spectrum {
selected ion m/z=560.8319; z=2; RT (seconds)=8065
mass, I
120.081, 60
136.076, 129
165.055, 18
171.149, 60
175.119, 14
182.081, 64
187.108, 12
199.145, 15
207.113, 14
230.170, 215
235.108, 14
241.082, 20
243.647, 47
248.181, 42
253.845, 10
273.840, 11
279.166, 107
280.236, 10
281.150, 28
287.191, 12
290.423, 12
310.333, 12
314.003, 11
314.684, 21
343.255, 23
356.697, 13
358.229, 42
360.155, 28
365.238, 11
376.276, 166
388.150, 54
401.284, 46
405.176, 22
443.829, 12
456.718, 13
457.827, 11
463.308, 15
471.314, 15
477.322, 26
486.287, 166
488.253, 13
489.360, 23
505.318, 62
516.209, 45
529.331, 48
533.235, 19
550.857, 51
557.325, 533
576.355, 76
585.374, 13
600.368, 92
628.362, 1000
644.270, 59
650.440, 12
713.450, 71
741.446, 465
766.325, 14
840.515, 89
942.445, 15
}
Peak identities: imm(Y) (136.076), internal-VV-CO (171.149), y1 (182.081), internal-VV (199.145), whole tag (230.170), y2 (281.150), b1 (287.191), b2 (358.229), b3 (486.287), a4 (529.331), b4 (557.325), a5 (600.368), b5 (628.362), a6 (713.450), b6 (741.446), b7 (840.515)
Matches:
  (+229.16)-GAQAAIVVY (very high, 99%)
PTMs: a TMT 6/10/11-plex tag on the N-terminus
Monoisotopic mass: 1119.6491 Da
Intensity explained: 70%
Stretches of unproven order: none

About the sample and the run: Sample organism: Homo sapiens. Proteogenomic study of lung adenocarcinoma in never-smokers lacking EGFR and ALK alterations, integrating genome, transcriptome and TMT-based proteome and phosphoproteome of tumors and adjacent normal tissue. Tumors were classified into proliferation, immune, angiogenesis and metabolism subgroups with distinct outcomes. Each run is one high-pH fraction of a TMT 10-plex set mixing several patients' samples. Sample details: material: lung tissue; clinical group: never-smoker lung adenocarcinoma without EGFR or ALK alteration; extract: tryptic peptides, high-pH reversed-phase fraction, global proteome; fraction: 12. The proteins had been digested by trypsin. Recorded with HCD fragmentation (instrument: Q Exactive).